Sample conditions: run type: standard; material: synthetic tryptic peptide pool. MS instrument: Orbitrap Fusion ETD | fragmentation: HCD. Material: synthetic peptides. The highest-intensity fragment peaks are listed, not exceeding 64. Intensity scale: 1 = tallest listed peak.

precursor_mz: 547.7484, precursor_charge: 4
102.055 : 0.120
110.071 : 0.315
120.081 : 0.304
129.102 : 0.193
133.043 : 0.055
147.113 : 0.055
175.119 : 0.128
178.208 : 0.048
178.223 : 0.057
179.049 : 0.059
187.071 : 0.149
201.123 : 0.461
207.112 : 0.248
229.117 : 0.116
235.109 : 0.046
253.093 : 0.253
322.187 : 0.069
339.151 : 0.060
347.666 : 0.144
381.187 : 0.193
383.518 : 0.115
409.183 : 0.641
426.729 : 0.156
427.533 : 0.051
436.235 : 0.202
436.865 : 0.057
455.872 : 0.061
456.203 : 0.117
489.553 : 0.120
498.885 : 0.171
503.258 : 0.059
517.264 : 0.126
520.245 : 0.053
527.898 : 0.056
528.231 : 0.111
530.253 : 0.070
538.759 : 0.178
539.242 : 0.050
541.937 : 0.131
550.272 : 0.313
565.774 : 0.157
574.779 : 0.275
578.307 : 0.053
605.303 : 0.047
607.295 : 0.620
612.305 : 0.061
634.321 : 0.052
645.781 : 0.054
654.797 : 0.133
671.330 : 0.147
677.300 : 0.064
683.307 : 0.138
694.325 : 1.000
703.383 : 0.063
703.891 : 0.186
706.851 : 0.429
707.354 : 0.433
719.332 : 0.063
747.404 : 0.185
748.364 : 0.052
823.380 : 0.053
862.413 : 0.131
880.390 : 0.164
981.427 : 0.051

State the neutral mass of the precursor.
2186.964 Da, the result of (m/z minus 1.00728) times 4.

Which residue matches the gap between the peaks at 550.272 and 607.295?
Peak-to-peak difference 57.023; matches glycine (G), residue mass 57.021.

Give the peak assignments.
102.055 immonium E, 110.071 immonium H, 120.081 immonium F, 133.043 immonium C(cam), 175.119 y1, 187.071 int(GE), 253.093 b2, 322.187 y2, 339.151 y6-NH3++, 347.666 y6++, 381.187 a4, 383.518 b10+++, 409.183 b4, 426.729 b8-H2O++, 436.235 y3, 436.865 b11+++, 455.872 b12+++, 498.885 b13+++, 517.264 b9++, 527.898 b14+++, 550.272 y4, 565.774 b10-H2O++, 574.779 b10++, 605.303 b6, 607.295 y5, 645.781 b11-H2O++, 654.797 b11++, 677.300 y6-NH3, 683.307 b12++, 694.325 y6, 880.390 y8

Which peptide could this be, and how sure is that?
HDGVPVKHYDC(+57.02)GESGNNFR
Conf.: very strong